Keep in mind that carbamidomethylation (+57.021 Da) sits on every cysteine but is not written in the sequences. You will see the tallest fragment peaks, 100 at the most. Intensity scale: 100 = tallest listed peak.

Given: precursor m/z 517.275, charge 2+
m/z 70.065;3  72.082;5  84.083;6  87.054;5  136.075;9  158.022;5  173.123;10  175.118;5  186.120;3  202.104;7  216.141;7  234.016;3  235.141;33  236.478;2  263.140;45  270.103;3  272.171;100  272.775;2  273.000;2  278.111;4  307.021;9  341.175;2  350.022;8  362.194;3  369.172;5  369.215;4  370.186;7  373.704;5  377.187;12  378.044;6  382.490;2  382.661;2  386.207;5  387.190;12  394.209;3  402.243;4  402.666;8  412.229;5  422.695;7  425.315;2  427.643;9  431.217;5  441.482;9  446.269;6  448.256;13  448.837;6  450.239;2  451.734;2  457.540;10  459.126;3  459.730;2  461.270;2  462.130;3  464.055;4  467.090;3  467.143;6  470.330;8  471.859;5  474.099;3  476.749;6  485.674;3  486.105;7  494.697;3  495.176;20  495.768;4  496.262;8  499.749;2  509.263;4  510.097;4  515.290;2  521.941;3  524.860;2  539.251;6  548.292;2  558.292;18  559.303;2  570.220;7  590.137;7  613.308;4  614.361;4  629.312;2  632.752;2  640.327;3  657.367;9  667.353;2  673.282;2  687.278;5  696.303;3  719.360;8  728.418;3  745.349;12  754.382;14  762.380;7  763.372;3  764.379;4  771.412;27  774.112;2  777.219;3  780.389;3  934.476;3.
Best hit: VYNVK(+43.01)DPR
Certainty: leaning, 80%
Assigned peaks: immonium P 70.07, immonium V 72.08, immonium N 87.05, immonium Y 136.08, y1 175.12, a2 235.14, b2 263.14, y2 272.17, b3 377.19, y6^2+ 386.21, y4 558.29, y5 657.37, b6-NH3 745.35, y6-NH3 754.38, b6 762.38, y6 771.41, y7 934.48

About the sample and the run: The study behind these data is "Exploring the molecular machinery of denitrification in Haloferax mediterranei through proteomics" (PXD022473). The sample originates from Haloferax mediterranei ATCC 33500. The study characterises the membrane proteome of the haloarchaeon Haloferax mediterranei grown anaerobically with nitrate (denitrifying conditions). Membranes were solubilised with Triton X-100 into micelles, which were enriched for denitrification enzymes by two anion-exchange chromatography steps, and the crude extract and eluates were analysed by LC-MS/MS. Sample details: strain: R-4 (ATCC 33500); material: membrane fraction (detergent micelles); genotype: wild type; treatment: anaerobic with 50 mM nitrate (denitrifying); time: 6 days anaerobic incubation; medium: 20% salt water with 0.5% yeast extract; extract: Triton X-100 solubilised membrane proteins; method: reversed-phase peptide LC, positive ESI QTOF, Auto MS/MS. Enzymatic digestion was performed using trypsin. The data were collected using CID fragmentation.